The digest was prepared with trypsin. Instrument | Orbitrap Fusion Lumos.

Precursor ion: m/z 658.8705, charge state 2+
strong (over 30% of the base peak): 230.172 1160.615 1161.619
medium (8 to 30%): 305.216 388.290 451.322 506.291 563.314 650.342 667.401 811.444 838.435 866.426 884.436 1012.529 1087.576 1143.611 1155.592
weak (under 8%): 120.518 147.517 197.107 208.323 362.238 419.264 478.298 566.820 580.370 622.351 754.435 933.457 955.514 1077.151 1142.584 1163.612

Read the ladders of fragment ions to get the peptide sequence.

The neutral mass of the precursor (m/z 658.8705, 2+) is 1315.726 Da.

y series, C-terminal residue first, counted from water plus a proton (19.018):
y1 451.322: +432.304 = K(+304.21)
y2 580.370: +129.048 = E
y3 667.401: +87.031 = S
y4 754.435: +87.034 = S
y5 811.444: +57.009 = G
y7 955.514: +144.070 = possibly G + S
What remains between the final y ion and the whole peptide (MH+)? 361.22 = G with the terminal +304.21

The b-ion series, read from the N-terminus, with a start of 1.007 (one proton):
b1 362.238: +361.231 = G with the terminal +304.21
b2 419.264: +57.026 = G
b3 506.291: +87.027 = S
b4 563.314: +57.023 = G
b5 650.342: +87.028 = S
b7 866.426: +216.084 = possibly D + T, or E + S
Spacing between the final b ion and MH+ minus water: 432.30 = K(+304.21)

Matched peptide: [TMTpro]-GGSGSSEK[TMTpro]. Calculated mass: 1315.723 Da.

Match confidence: 0.99
Matched peaks:
tag ion 305.216
b1 362.238
b2 419.264
y1 451.322
a3 478.298
b3 506.291
b4 563.314
y2 580.370
a5 622.351
b5 650.342
y3 667.401
y4 754.435
y5 811.444
b7 866.426
y7 955.514